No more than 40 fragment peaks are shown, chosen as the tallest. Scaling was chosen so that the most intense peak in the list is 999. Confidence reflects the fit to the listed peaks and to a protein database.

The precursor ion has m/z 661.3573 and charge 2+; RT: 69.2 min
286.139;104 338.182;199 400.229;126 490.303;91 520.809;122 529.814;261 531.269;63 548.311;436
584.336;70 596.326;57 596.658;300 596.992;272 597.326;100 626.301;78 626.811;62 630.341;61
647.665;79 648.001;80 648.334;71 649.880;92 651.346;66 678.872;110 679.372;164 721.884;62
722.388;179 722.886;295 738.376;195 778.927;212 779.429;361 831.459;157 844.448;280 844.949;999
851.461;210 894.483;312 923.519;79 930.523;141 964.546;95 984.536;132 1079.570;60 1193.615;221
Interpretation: KNDIISALEYR
Probability: 0.99
Competing matches: none
Mass error: -2.8 ppm | Matched intensity: 18% | Backbone bonds with an ion: 7 of 10 | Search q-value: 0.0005 | Observed mass: 1320.700 Da | Order not fixed by the main ion series: A7-E9, Y10-R11
Peak labels:
286.139;104(unknown) 338.182;199(y2) 400.229;126(unknown) 490.303;91(unknown) 520.809;122(unknown) 529.814;261(unknown) 531.269;63(unknown) 548.311;436(unknown)
584.336;70(b5) 596.326;57(unknown) 596.658;300(unknown) 596.992;272(unknown) 597.326;100(unknown) 626.301;78(unknown) 626.811;62(unknown) 630.341;61(unknown)
647.665;79(unknown) 648.001;80(unknown) 648.334;71(unknown) 649.880;92(unknown) 651.346;66(y5) 678.872;110(unknown) 679.372;164(unknown) 721.884;62(unknown)
722.388;179(unknown) 722.886;295(unknown) 738.376;195(y6) 778.927;212(unknown) 779.429;361(unknown) 831.459;157(unknown) 844.448;280(unknown) 844.949;999(unknown)
851.461;210(y7) 894.483;312(unknown) 923.519;79(unknown) 930.523;141(unknown) 964.546;95(y8) 984.536;132(b9) 1079.570;60(y9) 1193.615;221(y10)

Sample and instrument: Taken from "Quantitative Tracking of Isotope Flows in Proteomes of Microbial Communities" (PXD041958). Sample details: organism: acid mine drainage microbial community; material: biofilm; time: time point 0; setting: laboratory bioreactor, 40 °C, aerobic. Cleavage enzyme: trypsin. Instrument = LTQ Orbitrap Velos; fragmentation = CID.